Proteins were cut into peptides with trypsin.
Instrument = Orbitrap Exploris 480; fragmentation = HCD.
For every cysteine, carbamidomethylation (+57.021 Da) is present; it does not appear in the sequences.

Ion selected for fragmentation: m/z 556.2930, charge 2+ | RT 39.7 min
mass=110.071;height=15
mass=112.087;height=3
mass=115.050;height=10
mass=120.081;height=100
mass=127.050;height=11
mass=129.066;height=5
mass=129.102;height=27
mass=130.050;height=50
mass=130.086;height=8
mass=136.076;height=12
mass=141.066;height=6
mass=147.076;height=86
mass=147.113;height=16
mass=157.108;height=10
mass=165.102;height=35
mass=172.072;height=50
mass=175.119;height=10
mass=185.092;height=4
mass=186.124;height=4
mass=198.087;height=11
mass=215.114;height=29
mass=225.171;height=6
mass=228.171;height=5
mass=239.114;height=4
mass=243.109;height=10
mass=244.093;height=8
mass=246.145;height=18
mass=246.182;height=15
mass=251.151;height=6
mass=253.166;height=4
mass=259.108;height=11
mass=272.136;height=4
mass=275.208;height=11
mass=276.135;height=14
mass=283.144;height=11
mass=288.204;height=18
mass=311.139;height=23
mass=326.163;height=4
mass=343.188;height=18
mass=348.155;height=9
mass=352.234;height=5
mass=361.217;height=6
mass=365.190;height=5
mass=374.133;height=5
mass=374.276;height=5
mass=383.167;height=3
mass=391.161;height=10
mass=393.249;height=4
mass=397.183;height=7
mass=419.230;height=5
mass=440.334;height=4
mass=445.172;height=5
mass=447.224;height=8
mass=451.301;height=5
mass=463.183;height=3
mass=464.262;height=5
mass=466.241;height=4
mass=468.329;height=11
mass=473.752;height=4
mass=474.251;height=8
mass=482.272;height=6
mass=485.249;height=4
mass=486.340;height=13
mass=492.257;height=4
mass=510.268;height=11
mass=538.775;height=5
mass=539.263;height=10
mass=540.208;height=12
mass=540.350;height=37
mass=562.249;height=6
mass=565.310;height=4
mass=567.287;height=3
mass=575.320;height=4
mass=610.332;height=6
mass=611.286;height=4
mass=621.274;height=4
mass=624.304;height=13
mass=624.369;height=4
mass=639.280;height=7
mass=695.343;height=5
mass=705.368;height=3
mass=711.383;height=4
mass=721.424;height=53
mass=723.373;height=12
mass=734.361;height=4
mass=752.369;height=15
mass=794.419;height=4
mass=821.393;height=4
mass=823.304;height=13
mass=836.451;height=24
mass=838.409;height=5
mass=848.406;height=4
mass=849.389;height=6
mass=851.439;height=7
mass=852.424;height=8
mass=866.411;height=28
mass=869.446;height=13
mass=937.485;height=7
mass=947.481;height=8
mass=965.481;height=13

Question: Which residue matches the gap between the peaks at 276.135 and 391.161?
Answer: The separation is 115.026, consistent with aspartate (D) at residue mass 115.027.

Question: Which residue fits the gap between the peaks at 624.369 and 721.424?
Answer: The distance between the peaks is 97.055, which fits the residue mass of proline (P), 97.053.

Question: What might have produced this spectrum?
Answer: FQDPSYVKK (almost certain)

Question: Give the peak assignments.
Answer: immonium F = 120.081, y1-H2O = 129.102, y1-NH3 = 130.086, immonium Y = 136.076, y1 = 147.113, b2-NH3 = 259.108, y2 = 275.208, b2 = 276.135, internal PSY = 348.155, y6(2+) = 361.217, b3-NH3 = 374.133, y3 = 374.276, b3 = 391.161, internal PSYV = 447.224, internal DPSY = 463.183, y8-H2O(2+) = 473.752, internal PSYVK = 575.320, y5 = 624.369, y6 = 721.424, y7 = 836.451, y8-NH3 = 947.481, b8 = 965.481

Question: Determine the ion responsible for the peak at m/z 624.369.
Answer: m/z 624.369: y5, the last 5 residues (SYVKK), charge 1+.

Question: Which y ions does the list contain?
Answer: y1, y2, y3, y5, y6 and y7.

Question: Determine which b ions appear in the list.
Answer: b2, b3 and b8.